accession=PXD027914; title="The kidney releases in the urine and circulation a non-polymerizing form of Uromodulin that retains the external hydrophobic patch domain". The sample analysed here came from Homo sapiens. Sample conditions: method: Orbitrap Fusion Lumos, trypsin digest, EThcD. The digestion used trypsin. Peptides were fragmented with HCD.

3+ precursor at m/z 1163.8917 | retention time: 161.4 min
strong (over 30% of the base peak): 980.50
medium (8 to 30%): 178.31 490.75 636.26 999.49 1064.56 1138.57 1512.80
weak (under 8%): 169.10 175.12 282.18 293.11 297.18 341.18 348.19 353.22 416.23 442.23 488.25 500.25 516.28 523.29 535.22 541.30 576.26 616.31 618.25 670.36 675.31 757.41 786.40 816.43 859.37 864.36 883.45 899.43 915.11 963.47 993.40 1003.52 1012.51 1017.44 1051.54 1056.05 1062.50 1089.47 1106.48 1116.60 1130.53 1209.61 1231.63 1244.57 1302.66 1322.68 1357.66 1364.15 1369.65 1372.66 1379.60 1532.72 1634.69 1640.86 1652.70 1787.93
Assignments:
m/z 175.12: y1+ +R
m/z 416.23: y4+ +PSG
m/z 576.26: y5+ +C[+57.0215]
m/z 786.40: y7+ +PL
m/z 883.45: y8+ +P
m/z 442.23: y8++
m/z 980.50: y9+ +P
m/z 490.75: y9++
m/z 1051.54: y10+ +A
m/z 1138.57: y11+ +S
m/z 1209.61: y12+ +A
m/z 1322.68: y13+ +L
m/z 535.22: b4+
m/z 636.26: b5+ +T
m/z 864.36: b7+ +PM
m/z 993.40: b8+ +E
m/z 1106.48: b9+ +I
m/z 1379.60: b11+ +C[+57.0215]L
m/z 1652.70: b14+ +N[+0.9840]GT
m/z 963.47: y9-NH3+
m/z 618.25: b5-H2O+
m/z 1089.47: b9-NH3+
m/z 1634.69: b14-H2O+
m/z 169.10: int. PA
m/z 282.18: int. PAL
m/z 348.19: int. LAY
m/z 353.22: int. PALA
m/z 516.28: int. PALAY
Interpretation: YNQETPMEIC[+57.0215]LN[+0.9840]GTPALAYLASAPPPLC[+57.0215]PSGR
Chance of being right: 0.95
Formula: C152H237N39O49S3
Error: +3.4 ppm
Protein's organism: Homo sapiens
Measured neutral mass: 3488.653 Da
Stretches of unproven order: Y1-E4, P6-M7, C10-L11, N12-T14, P15-Y19, P26-L27, P29-G31